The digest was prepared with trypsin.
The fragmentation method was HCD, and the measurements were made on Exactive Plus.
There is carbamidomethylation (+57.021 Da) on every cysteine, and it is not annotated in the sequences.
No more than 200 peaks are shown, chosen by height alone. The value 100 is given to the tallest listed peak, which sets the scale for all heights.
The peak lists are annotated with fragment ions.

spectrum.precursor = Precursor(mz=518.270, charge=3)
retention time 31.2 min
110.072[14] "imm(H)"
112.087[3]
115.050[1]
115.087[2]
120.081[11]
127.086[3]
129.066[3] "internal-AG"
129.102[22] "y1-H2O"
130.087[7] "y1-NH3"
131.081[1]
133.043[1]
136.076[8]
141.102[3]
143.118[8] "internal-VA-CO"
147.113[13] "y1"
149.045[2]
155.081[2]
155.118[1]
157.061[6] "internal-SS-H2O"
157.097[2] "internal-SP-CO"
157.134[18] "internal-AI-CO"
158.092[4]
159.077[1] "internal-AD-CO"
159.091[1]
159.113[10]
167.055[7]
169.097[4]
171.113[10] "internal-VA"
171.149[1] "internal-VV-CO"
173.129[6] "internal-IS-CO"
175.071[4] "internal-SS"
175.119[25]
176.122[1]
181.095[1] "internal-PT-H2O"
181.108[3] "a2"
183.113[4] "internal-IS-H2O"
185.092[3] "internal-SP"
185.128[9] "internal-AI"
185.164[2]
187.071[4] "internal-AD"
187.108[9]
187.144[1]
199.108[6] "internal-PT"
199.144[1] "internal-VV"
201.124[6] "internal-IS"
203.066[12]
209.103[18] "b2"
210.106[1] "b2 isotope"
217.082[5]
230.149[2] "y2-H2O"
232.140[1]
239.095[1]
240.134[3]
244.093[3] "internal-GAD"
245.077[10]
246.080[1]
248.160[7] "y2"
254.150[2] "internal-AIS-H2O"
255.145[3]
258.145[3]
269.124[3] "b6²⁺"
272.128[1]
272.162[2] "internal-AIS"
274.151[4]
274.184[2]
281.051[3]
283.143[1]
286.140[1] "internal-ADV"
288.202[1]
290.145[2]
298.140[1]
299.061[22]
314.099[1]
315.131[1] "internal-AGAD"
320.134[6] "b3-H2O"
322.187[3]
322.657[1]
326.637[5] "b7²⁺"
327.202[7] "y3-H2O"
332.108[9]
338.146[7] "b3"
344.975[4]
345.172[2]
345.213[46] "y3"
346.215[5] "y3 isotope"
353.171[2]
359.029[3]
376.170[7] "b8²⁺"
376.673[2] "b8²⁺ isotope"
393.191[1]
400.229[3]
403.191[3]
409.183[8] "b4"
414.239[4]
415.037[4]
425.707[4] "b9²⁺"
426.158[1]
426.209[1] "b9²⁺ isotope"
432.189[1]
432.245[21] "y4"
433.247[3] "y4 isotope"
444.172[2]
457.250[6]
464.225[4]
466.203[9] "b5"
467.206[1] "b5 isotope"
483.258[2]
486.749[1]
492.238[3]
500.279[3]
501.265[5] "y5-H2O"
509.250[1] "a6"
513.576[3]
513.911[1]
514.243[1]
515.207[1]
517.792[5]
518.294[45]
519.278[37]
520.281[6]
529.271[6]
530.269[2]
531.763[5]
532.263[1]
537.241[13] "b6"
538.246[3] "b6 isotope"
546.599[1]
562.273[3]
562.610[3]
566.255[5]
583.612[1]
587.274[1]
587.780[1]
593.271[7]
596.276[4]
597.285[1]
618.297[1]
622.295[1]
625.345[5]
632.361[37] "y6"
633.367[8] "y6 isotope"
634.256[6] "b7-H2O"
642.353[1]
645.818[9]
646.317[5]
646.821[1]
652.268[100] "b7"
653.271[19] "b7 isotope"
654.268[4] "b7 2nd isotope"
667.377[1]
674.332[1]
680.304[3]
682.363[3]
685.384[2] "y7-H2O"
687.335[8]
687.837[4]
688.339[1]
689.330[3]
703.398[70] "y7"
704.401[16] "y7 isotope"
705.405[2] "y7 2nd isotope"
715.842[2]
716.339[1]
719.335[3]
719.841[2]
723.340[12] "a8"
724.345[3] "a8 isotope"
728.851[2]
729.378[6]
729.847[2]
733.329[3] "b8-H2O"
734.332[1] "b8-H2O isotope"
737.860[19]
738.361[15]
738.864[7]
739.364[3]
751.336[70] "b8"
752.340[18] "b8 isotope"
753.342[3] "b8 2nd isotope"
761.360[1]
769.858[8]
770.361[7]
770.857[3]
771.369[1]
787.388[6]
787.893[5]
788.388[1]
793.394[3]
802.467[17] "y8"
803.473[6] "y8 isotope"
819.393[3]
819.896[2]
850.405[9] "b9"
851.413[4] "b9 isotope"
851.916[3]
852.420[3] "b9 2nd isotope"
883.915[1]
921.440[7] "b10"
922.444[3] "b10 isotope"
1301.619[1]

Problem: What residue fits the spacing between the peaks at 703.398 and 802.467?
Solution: The spacing comes out at 99.069. That corresponds to valine (V), residue mass 99.068.

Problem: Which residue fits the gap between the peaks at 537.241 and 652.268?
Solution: Gap of 115.027 observed, consistent with residue mass 115.027 for aspartate (D).

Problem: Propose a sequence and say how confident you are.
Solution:
- HAEAGADVVAISSPTK: 99%

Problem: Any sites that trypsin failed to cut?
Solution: None present.

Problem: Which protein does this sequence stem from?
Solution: Molybdopterin guanine dinucleotide biosynthesis accessory protein MobB (Moth_1819, Q2RHH0), residues 62 to 77 (not unique: other genes encoding it, 1).

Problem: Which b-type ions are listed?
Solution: b2, b3, b4, b5, b6, b7, b8, b9 and b10.